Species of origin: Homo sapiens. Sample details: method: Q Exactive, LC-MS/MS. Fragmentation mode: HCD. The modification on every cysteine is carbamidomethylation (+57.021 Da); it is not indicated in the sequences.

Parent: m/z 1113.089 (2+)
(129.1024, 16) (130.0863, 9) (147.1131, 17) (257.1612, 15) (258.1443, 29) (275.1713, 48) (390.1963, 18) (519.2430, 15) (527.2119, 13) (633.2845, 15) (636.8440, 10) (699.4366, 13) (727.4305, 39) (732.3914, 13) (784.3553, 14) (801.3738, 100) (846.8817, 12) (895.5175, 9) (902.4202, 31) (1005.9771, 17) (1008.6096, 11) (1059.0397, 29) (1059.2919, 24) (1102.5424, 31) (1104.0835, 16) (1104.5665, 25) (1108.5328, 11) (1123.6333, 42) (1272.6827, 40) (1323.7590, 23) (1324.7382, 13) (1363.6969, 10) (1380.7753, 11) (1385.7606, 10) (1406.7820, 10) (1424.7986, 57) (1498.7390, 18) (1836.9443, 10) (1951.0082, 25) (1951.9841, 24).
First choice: ALLRCIPALDSLTPANEDQK [99%]
Formula: C95H161N27O32S | Calculated monoisotopic mass: 2224.1522 Da | Cleavages seen: 11 of 19 | Protein: 60 kDa heat shock protein, mitochondrial (HSPD1, P10809) | Taxon: Homo sapiens | Order not shown by the fragments: A1-I6, P7-A8, S11-L12, P14-A15
Matched peaks: y1-18 at 129.1024, y1-17 at 130.0863, y1 at 147.1131, y2-18 at 257.1612, y2-17 at 258.1443, y2 at 275.1713, y3 at 390.1963, y4 at 519.2430, int(PANED) at 527.2119, y5 at 633.2845, a6 at 699.4366, b6 at 727.4305, y7-17 at 784.3553, y7 at 801.3738, b8 at 895.5175, y8 at 902.4202, b9 at 1008.6096, y10 at 1102.5424, prec-18(2+) at 1104.0835, prec-17(2+) at 1104.5665, b10 at 1123.6333, b12 at 1323.7590, b13-18 at 1406.7820, b13 at 1424.7986, y14 at 1498.7390, b18 at 1951.0082